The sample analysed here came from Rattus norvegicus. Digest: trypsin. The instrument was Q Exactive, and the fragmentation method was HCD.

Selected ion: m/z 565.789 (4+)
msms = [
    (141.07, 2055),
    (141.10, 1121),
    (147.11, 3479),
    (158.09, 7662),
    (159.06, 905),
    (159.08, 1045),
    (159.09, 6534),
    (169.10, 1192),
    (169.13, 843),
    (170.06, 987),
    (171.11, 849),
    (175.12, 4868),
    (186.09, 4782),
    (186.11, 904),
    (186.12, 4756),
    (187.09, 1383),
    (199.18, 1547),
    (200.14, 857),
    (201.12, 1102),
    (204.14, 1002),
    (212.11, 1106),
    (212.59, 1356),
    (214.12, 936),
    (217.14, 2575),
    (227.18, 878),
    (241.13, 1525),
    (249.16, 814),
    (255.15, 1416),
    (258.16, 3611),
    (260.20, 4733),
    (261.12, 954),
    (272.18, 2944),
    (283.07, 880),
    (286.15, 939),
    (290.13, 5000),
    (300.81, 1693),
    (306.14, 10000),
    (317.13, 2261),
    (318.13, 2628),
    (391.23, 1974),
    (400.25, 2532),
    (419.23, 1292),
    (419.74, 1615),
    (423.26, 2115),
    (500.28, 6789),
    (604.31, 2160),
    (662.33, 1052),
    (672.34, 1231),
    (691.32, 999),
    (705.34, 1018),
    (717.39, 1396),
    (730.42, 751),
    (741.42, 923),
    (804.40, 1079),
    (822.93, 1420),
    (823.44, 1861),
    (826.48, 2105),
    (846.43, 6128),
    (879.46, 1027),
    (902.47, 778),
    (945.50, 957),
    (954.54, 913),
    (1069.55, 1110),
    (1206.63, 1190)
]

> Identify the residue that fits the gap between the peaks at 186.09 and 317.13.
Observed 131.04, residue mass 131.04, matched to methionine (M).

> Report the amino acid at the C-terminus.
Arginine, R.

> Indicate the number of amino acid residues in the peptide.
Number of residues: 19.

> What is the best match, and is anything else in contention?
1) NAMWLSTIHHDQPTKPLDR - secure, 99%

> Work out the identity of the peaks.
{"y1": 175.12, "y4": 500.28, "y7": 826.48, "y8": 954.54, "y9": 1069.55, "y10": 1206.63, "y11^2": 672.34, "y14^2": 822.93, "y15^2": 879.46, "b2": 186.09, "b3": 317.13, "a2": 158.09, "imm(W)": 159.09, "y14^2+i": 823.44}